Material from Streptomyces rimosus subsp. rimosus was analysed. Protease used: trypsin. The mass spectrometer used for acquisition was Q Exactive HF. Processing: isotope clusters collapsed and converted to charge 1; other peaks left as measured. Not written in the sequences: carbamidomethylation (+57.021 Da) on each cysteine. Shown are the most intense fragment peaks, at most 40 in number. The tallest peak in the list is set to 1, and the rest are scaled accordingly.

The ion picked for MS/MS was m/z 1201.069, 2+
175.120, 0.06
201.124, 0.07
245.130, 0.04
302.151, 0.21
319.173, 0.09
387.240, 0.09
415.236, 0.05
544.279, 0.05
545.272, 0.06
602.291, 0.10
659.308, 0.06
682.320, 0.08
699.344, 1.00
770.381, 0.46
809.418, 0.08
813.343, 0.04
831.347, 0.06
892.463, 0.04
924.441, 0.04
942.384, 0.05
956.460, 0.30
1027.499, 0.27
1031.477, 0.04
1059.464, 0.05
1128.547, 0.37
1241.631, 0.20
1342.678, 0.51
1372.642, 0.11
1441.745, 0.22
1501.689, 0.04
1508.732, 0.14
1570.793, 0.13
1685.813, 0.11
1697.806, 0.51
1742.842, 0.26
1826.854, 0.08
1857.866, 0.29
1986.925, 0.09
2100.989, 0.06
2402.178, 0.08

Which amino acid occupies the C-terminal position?
That is arginine (R).

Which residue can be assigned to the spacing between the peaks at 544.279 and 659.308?
The distance between the peaks is 115.029, which fits the residue mass of aspartate (D), 115.027.

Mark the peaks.
  175.120 y1
  319.173 y3
  545.272 y5
  602.291 y6
  699.344 y7
  770.381 y8
  956.460 y9
  1027.499 y10
  1128.547 y11
  1241.631 y12
  1342.678 y13
  1441.745 y14
  1570.793 y15
  1685.813 y16
  1742.842 y17
  1857.866 y18
  1986.925 y19
  302.151 b3
  415.236 b4
  544.279 b5
  659.308 b6
  831.347 b8
  1059.464 b10
  682.320 y7-NH3
  813.343 b8-H2O
  942.384 b9-H2O
  387.240 a4
  1031.477 a10
  201.124 internal VT
  245.130 internal PF

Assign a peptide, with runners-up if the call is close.
GPFLEDGDEVTLTAWAPGPEGSR
ID confidence: firm
Runners-up: n/a

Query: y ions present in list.
y1, y3, y5, y6, y7, y8, y9, y10, y11, y12, y13, y14, y15, y16, y17, y18 and y19.

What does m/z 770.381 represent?
m/z 770.381 = y8; the last 8 residues (APGPEGSR), charge 1+.

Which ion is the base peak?
m/z 699.344 corresponds to y7, i.e. the last 7 residues (PGPEGSR), charge 1+.

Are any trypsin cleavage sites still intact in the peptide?
No.